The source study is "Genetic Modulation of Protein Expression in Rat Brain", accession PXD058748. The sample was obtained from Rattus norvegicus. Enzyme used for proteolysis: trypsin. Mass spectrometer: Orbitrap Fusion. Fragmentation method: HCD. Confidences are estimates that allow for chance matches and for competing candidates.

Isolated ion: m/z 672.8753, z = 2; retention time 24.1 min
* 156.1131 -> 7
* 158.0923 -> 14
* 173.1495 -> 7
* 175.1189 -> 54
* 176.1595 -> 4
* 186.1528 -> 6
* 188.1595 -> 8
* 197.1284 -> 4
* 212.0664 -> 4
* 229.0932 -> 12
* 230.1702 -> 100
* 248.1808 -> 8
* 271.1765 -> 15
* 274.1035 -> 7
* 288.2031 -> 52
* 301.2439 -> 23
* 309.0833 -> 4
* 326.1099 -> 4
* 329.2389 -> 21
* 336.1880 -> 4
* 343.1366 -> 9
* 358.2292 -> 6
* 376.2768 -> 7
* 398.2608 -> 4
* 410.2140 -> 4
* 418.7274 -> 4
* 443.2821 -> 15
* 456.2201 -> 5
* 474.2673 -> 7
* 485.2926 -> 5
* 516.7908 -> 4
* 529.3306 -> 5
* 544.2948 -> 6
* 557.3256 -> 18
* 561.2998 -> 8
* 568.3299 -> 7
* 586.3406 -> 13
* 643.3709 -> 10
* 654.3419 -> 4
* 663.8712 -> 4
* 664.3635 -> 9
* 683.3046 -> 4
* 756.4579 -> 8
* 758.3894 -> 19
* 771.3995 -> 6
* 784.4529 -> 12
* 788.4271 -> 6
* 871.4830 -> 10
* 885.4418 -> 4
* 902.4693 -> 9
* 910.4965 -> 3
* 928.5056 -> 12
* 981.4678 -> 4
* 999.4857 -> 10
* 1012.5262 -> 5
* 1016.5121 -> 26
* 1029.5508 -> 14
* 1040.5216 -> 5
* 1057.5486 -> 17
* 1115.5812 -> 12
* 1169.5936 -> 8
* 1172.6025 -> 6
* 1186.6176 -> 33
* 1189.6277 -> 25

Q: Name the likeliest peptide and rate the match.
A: (+229.16)-VNNNLSGELR
Confidence: confident

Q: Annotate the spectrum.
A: 158.0923 is y1-NH3, 175.1189 is y1, 229.0932 is internal NN, 230.1702 is intact tag, 271.1765 is y2-NH3, 274.1035 is internal SGE, 288.2031 is y2, 301.2439 is a1, 329.2389 is b1, 343.1366 is internal NNN, 443.2821 is b2, 456.2201 is internal NNNL, 474.2673 is y4, 529.3306 is a3, 557.3256 is b3, 561.2998 is y5, 654.3419 is b4-NH3, 663.8712 is precursor-H2O^2, 664.3635 is precursor-NH3^2, 756.4579 is a5, 771.3995 is y7-NH3, 784.4529 is b5, 788.4271 is y7, 871.4830 is b6, 885.4418 is y8-NH3, 902.4693 is y8, 910.4965 is b7-H2O, 928.5056 is b7, 999.4857 is y9-NH3, 1016.5121 is y9, 1029.5508 is a8, 1040.5216 is b8-NH3, 1057.5486 is b8